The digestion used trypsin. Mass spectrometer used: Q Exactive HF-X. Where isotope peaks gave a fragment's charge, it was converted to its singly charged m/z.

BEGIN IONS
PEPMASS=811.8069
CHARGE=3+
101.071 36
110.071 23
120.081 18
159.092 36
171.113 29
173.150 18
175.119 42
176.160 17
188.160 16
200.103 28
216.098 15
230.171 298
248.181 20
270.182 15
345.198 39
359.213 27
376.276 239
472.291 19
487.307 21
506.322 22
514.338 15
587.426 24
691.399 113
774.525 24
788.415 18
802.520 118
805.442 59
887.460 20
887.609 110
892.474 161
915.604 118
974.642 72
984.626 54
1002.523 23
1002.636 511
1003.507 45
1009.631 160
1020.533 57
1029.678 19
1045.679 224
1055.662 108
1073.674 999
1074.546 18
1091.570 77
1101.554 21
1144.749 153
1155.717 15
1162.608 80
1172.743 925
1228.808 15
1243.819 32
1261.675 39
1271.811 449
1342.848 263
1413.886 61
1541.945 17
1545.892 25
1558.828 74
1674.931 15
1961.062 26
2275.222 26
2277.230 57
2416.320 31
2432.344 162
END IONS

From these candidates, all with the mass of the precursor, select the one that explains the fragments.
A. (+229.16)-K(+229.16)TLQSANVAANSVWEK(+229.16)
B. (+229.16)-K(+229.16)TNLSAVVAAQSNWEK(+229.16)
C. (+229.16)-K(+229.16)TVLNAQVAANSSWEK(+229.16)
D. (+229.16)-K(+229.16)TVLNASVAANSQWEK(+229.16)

Which one? B, (+229.16)-K(+229.16)TNLSAVVAAQSNWEK(+229.16). b and y ions matched in the spectrum: 3 for A, 18 for B, 3 for C and 11 for D.

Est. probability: 99%
Fragment annotation: 376.276 y1, 691.399 y3, 805.442 y4, 892.474 y5, 1020.533 y6, 1091.570 y7, 1162.608 y8, 1261.675 y9, 587.426 b1, 802.520 b3, 915.604 b4, 1002.636 b5, 1073.674 b6, 1172.743 b7, 1271.811 b8, 1342.848 b9, 1413.886 b10, 1541.945 b11, 487.307 y2-H2O, 788.415 y4-NH3, 1002.523 y6-H2O, 1003.507 y6-NH3, 1074.546 y7-NH3, 984.626 b5-H2O, 1055.662 b6-H2O, 1155.717 b7-NH3, 774.525 a3, 887.609 a4, 974.642 a5, 1045.679 a6, 1144.749 a7, 1243.819 a8, 171.113 AV internal, 200.103 AQ internal, 216.098 TN internal, 270.182 AVV internal, 101.071 imm(Q), 159.092 imm(W), 230.171 whole tag